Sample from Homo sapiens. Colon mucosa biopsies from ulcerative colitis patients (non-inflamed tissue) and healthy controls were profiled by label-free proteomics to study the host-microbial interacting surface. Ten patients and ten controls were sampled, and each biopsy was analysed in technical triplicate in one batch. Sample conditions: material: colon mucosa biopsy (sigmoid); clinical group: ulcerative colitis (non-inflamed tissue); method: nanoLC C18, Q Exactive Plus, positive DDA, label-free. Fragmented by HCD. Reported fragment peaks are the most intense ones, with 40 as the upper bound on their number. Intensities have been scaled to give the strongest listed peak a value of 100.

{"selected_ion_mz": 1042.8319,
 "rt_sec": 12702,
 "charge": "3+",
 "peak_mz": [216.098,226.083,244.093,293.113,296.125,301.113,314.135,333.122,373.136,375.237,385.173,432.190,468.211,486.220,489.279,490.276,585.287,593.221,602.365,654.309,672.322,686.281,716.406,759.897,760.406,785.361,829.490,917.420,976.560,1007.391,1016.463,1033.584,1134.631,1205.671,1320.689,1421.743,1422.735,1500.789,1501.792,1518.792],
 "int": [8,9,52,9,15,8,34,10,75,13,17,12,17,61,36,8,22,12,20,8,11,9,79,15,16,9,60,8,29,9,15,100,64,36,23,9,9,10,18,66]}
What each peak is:
ion	m/z
a2+	216.098
b2-H2O+	226.083
b2+	244.093
internal YE	293.113
internal PTD-H2O	296.125
internal QGD	301.113
internal PTD	314.135
internal SMN	333.122
b3+	373.136
y3+	375.237
internal PTDA	385.173
internal VSMN	432.190
b4-H2O+	468.211
b4+	486.220
y4+	489.279
b5+	585.287
y5+	602.365
b6-H2O+	654.309
b6+	672.322
y6+	716.406
y14++	759.897
b7-H2O+	785.361
y7+	829.490
y8+	976.560
b9+	1016.463
y9+	1033.584
y10+	1134.631
y11+	1205.671
y12+	1320.689
y13+	1421.743
y13+ 13C	1422.735
y14-H2O+	1500.789
y14-H2O+ 13C	1501.792
y14+	1518.792
Suggested sequence: NEELVSMNVQGDYEPTDATGFININSLR
Reliability: almost certain
Calculated monoisotopic mass: 3125.4612 Da
Explained intensity: 94%
Cleavages seen: 18 of 27
Protein: Argininosuccinate synthase (ASS1, P00966)
Residues: 371-398
Organism: Homo sapiens
Measured neutral mass: 3125.474 Da
Order not fixed by the main ion series: N1-E2, M7-V9, Q10-E14, S26-R28